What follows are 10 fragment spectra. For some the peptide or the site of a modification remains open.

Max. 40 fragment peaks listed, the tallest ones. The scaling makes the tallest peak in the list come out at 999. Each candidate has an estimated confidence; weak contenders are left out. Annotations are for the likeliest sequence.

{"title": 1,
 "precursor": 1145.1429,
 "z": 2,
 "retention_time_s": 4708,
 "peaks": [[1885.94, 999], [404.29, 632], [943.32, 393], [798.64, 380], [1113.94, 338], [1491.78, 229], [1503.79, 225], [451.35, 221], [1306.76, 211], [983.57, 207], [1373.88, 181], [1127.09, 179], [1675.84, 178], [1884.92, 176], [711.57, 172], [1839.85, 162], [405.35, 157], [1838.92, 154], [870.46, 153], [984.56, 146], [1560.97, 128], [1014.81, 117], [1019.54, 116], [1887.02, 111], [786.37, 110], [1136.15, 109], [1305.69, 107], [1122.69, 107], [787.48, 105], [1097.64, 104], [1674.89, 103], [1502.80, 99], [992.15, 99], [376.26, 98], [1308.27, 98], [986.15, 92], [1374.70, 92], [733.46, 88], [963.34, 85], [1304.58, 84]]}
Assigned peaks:
451.35 → y1
711.57 → y3
798.64 → y4
984.56 → y6
1097.64 → y7
1374.70 → y10
1503.79 → y11
1675.84 → y13
1885.94 → y15
943.32 → y15 2+
404.29 → b1
786.37 → b5
1305.69 → b10
1491.78 → b12
1838.92 → b15
376.26 → a1
1136.15 → precursor-H2O 2+
405.35 → b1 isotope
1839.85 → b15 isotope
1887.02 → y15 isotope
Match: [TMTpro]-VPLGDEGGYIN[Deamidated]ASFIK[TMTpro]
Probability: 80%
Other candidates: [TMTpro]-VPLGDEGGYINASFIK[TMTpro] with an M+1 precursor (10%)
A deamidated peptide is hard to tell from a heavier isotope of the unmodified one.

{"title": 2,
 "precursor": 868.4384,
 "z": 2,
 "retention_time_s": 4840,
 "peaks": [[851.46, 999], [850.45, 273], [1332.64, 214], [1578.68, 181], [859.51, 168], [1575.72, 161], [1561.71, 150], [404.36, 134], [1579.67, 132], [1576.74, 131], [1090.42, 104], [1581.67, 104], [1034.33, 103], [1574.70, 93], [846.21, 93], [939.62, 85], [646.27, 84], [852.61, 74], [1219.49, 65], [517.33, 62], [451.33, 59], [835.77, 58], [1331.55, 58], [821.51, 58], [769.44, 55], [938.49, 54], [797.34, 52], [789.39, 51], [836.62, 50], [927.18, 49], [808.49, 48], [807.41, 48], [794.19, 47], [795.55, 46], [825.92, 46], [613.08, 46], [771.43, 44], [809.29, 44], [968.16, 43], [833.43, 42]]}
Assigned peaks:
1090.42 → y8
1219.49 → y9
1332.64 → y10
404.36 → b1
517.33 → b2
646.27 → b3
938.49 → b5
1561.71 → b10
859.51 → precursor-H2O 2+
Match: [TMTpro]-VLEYEMTQ[Deamidated]FDR
Probability: 45%
Other candidates: [TMTpro]-VLEYEMTQFDR with an M+1 precursor (15%); anything else (40%)
A deamidated peptide is hard to tell from a heavier isotope of the unmodified one.

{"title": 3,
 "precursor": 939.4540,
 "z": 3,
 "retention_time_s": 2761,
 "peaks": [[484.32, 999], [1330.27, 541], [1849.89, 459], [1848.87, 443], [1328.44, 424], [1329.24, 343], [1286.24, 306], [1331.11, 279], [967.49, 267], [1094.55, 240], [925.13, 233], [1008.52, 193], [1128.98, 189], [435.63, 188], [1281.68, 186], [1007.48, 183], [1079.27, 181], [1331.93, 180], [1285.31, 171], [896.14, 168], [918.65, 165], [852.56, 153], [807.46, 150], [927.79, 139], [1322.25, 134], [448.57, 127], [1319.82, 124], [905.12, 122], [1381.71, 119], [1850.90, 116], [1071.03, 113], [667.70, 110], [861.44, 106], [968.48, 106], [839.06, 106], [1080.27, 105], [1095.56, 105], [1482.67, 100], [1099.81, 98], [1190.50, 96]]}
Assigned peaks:
1007.48 → y10
1094.55 → y11
1381.71 → y13
1482.67 → y14
1848.87 → y18
925.13 → y18 2+
967.49 → b5
484.32 → b5 2+
667.70 → b9 2+
861.44 → b12 2+
905.12 → b13 2+
1079.27 → b16 2+
1128.98 → b17 2+
896.14 → b13-H2O 2+
852.56 → b4 or b12-H2O 2+
1190.50 → y22-NH3 2+ or y22-H2O 2+
968.48 → b5 isotope
1095.56 → y11 isotope
1849.89 → y18 isotope
Match: [TMTpro]-NNYRN[Deamidated]AHSATTWSGQYVGGAEAR with an M+1 precursor
Probability: 50%
Other candidates: anything else (50%)

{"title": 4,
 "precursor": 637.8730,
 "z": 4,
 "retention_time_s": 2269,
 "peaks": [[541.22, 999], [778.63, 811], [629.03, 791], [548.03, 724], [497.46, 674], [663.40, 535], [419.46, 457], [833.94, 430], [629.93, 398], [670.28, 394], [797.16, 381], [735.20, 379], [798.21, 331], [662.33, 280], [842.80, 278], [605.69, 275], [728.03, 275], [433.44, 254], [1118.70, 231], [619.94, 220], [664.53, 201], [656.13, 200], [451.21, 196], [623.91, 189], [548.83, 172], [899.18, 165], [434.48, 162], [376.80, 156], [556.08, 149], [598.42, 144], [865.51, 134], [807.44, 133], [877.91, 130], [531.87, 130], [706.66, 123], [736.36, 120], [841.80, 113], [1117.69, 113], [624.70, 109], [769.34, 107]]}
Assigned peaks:
451.21 → y1
662.33 → y3
548.03 → y4 2+
706.66 → y7 2+
735.20 → y8 2+
778.63 → y9 2+
842.80 → y10 2+
899.18 → y11 2+
541.22 → b2
598.42 → b3
376.80 → b5 2+
865.51 → b6
433.44 → b6 2+
497.46 → b7 2+
619.94 → b10 2+
728.03 → b12 2+
531.87 → b8-H2O 2+
656.13 → y6 2+ or b14-H2O 3+
670.28 → b11 2+ or y14 3+
Match: [TMTpro]-VHGPGIQSGTTN[Deamidated]K[TMTpro]PNK[TMTpro]
Probability: 70%
Other candidates: [TMTpro]-VHGPGIQSGTTNK[TMTpro]PN[Deamidated]K[TMTpro] (25%)
Too few site-determining ions to place the modification firmly.

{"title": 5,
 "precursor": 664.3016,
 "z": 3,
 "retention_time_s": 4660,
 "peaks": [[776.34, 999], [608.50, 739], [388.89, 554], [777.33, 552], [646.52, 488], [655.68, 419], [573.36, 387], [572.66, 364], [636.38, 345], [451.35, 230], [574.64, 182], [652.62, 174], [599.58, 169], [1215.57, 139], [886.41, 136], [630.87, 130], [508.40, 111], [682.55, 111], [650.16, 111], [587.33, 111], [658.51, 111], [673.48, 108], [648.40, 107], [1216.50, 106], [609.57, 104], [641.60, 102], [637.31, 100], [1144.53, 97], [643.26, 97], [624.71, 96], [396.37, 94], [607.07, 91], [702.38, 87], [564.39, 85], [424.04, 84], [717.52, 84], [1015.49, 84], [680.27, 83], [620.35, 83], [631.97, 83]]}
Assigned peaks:
776.34 → y7
388.89 → y7 2+
587.33 → b5
702.38 → b6
886.41 → b8
1015.49 → b9
508.40 → b9 2+
1144.53 → b10
572.66 → b10 2+
1215.57 → b11
608.50 → b11 2+
636.38 → y12-H2O 2+
658.51 → precursor-H2O 3+
777.33 → y7 isotope
1216.50 → b11 isotope
Match: ESIQEDLAEEAPC[Methylthio]LQGGR
Probability: 80%
Other candidates: anything else (20%)

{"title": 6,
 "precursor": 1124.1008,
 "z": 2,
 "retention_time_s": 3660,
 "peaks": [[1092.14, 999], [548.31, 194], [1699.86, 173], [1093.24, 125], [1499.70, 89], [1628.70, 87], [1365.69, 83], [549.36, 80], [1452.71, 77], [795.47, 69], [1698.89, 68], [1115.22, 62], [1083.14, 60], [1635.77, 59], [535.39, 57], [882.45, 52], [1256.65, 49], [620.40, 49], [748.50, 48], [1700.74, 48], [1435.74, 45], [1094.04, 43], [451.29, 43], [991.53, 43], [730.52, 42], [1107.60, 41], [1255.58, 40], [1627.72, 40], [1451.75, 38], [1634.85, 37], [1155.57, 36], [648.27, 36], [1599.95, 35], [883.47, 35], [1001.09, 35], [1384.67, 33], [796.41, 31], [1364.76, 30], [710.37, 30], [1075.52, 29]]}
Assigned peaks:
451.29 → y1
548.31 → y2
748.50 → y4
991.53 → y6
1364.76 → y9
1451.75 → y10
535.39 → b2
648.27 → b3
795.47 → b4
882.45 → b5
1092.14 → b7
1255.58 → b8
1627.72 → b11
1698.89 → b12
730.52 → y4-H2O
1365.69 → b9-H2O
620.40 → a3
549.36 → y2 isotope
796.41 → b4 isotope
883.47 → b5 isotope
1093.24 → b7 isotope
Match: [TMTpro]-TEIM[Oxidation]SPLYQDEAPK[TMTpro] with an M+1 precursor
Probability: 90%
Other candidates: [TMTpro]-TEIM[Oxidation]SPLYQ[Deamidated]DEAPK[TMTpro] (10%)
A deamidated peptide is hard to tell from a heavier isotope of the unmodified one.
Modified residues: a TMTpro tag on the N-terminus, oxidation on M4 and a TMTpro tag on K14; Elemental formula: C87[13C]14H162N18[15N]4O32S; Calculated monoisotopic mass: 2245.1797 Da

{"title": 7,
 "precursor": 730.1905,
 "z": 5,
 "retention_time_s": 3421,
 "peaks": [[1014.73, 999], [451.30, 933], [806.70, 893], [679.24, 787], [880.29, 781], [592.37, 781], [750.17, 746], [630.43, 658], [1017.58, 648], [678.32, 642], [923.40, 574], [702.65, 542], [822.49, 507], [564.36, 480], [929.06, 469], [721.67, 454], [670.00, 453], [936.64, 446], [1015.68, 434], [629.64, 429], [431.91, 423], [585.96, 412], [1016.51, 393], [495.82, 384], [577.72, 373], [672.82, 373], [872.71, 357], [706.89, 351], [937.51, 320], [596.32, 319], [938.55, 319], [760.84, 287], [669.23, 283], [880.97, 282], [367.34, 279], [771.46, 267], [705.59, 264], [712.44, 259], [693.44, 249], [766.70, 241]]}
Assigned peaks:
451.30 → y1
564.36 → y2
693.44 → y3
822.49 → y4
596.32 → b2
367.34 → b3 2+
431.91 → b4 2+
495.82 → b5 2+
1017.58 → b14 2+ or y20 3+
Match: [TMTpro]-YQHEQMNATHTQLFLEK[TMTpro]DEEIK[TMTpro] with an M+2 precursor
Probability: 98%
Modified residues: a TMTpro tag on the N-terminus, a TMTpro tag on K17 and a TMTpro tag on K22; Elemental formula: C143[13C]21H257N35[15N]6O49S; Calculated monoisotopic mass: 3643.9126 Da

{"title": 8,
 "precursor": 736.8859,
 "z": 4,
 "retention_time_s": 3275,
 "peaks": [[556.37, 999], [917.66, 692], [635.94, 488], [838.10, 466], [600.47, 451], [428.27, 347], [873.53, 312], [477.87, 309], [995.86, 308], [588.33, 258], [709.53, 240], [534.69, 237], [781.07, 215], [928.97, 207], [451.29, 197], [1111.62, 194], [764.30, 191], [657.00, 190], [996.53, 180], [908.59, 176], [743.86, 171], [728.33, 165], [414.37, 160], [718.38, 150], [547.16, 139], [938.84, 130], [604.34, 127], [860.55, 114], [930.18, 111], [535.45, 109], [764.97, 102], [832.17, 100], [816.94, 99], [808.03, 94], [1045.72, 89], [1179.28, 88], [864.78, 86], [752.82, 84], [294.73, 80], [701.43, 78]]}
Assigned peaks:
451.29 → y1
588.33 → y2
294.73 → y2 2+
701.43 → y3
1111.62 → y7
556.37 → y7 2+
657.00 → y9 2+
764.30 → y11 2+
838.10 → y12 2+
873.53 → y13 2+
938.84 → y14 2+
995.86 → y15 2+
1045.72 → y16 2+
781.07 → y19 3+
604.34 → b3
718.38 → b5
428.27 → b6 2+
477.87 → b7 2+
534.69 → b8 2+
600.47 → b9 2+
635.94 → b10 2+
709.53 → b11 2+
752.82 → b12 2+
816.94 → b13 2+
860.55 → b14 2+
1179.28 → b20 2+
832.17 → b21 3+
743.86 → b12-H2O 2+
808.03 → b13-H2O 2+
908.59 → b15-H2O 2+
917.66 → b15 2+ or y5
Match: [TMTpro]-AVEGGHVNMAFSQSNPPSELHK[TMTpro]
Probability: 99%
Modified residues: a TMTpro tag on the N-terminus and a TMTpro tag on K22; Elemental formula: C116[13C]14H204N32[15N]4O39S; Calculated monoisotopic mass: 2943.5158 Da; Error: -0.5 ppm

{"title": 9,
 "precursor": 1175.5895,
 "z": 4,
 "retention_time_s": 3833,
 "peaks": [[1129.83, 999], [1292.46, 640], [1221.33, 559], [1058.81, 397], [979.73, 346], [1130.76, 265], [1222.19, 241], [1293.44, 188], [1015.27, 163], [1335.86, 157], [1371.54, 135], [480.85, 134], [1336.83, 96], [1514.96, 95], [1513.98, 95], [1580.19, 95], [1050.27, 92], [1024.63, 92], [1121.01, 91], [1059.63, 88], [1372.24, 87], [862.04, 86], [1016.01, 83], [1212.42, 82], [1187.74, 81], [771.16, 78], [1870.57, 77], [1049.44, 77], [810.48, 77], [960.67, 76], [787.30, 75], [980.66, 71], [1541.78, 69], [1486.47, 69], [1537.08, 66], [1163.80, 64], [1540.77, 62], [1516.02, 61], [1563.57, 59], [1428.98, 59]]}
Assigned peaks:
810.48 → y5
787.30 → y9 2+
1129.83 → y15 2+
1292.46 → y18 2+
862.04 → y18 3+
1335.86 → y19 2+
1371.54 → y20 2+
1428.98 → y21 2+
1580.19 → y24 2+
960.67 → b6
480.85 → b6 2+
1540.77 → b12
771.16 → b12 2+
979.73 → b16 2+
1015.27 → b17 2+
1058.81 → b18 2+
1221.33 → b21 2+
1563.57 → b27 2+
1049.44 → b18-H2O 2+
1024.63 → y13 2+ or y23 3+
1541.78 → b12 isotope
Match: [TMTpro]-RGDVIDYSSSGVSTNDASPLDPITEEDEK[TMTpro]SDQSGSK[TMTpro] with an M+1 precursor
Probability: 80%
Other candidates: [TMTpro]-RGDVIDYSSSGVSTN[Deamidated]DASPLDPITEEDEK[TMTpro]SDQSGSK[TMTpro] (5%); anything else (15%)
A deamidated peptide is hard to tell from a heavier isotope of the unmodified one.

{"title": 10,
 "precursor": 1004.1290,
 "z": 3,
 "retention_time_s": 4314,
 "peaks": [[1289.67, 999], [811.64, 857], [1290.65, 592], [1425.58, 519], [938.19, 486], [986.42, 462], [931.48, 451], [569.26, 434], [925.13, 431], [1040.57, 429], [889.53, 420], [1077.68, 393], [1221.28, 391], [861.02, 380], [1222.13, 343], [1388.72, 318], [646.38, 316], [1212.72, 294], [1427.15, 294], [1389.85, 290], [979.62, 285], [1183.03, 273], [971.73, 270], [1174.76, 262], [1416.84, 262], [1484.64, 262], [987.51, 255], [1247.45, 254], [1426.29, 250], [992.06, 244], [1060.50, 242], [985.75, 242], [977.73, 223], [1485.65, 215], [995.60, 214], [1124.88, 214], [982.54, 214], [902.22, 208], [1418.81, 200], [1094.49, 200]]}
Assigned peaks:
646.38 → y6
931.48 → y9
1060.50 → y10
1289.67 → y12
1388.72 → y13
985.75 → y18 2+
1221.28 → y22 2+
1040.57 → b15 2+
1183.03 → b18 2+
1247.45 → b19 2+
1418.81 → b23 2+
1290.65 → y12 isotope
1389.85 → y13 isotope
Match: [TMTpro]-C[Trioxidation]NGEWVSQNDHVTQEGLDEATGLR
Probability: 35%
Other candidates: anything else (65%)

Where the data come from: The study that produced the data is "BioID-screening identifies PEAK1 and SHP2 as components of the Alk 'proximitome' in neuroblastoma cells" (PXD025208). This sample is of Homo sapiens origin. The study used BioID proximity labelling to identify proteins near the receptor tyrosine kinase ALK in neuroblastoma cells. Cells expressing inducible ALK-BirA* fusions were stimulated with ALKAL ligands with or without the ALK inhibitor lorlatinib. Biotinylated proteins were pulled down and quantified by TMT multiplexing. Sample details: strain: neuroblastoma cell line expressing inducible ALK-BirA*; material: cells; extract: streptavidin pull-down of biotinylated proteins. Peptides were generated by digestion with trypsin. Recorded with CID fragmentation (instrument: Orbitrap Fusion Lumos). Fragment masses are of low resolution, good to about 0.5 m/z.